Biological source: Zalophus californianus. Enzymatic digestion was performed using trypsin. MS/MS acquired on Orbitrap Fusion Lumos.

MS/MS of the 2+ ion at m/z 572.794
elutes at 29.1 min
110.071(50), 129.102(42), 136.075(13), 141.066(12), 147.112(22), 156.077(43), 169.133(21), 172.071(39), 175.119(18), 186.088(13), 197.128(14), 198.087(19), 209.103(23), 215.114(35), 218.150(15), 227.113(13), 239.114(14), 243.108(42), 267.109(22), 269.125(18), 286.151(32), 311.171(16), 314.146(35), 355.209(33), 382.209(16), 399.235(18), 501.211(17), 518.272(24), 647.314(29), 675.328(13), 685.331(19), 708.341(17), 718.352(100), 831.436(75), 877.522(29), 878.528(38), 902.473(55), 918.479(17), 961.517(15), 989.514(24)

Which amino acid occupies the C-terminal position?
It is lysine (K).

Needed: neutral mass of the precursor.
With 1.00728 as the proton mass, (m/z − 1.00728) × 2 = 1143.573 Da.

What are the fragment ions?
147.112: y1 +K; 218.150: y2 +A; 355.209: y3 +H; 518.272: y4 +Y; 647.314: y5 +E; 718.352: y6 +A; 831.436: y7 +L; 902.473: y8 +A; 172.071: b3 +GGG; 243.108: b4 +A; 314.146: b5 +A; 129.102: y1-H2O; 215.114: a4; 286.151: a5; 186.088: GGA internal; 209.103: HA internal; 501.211: AEYH internal; 110.071: H immonium; 136.075: Y immonium

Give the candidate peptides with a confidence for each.
  GGGAALAEYHAK (almost certain)

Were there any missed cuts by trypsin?
Missed cleavages: none.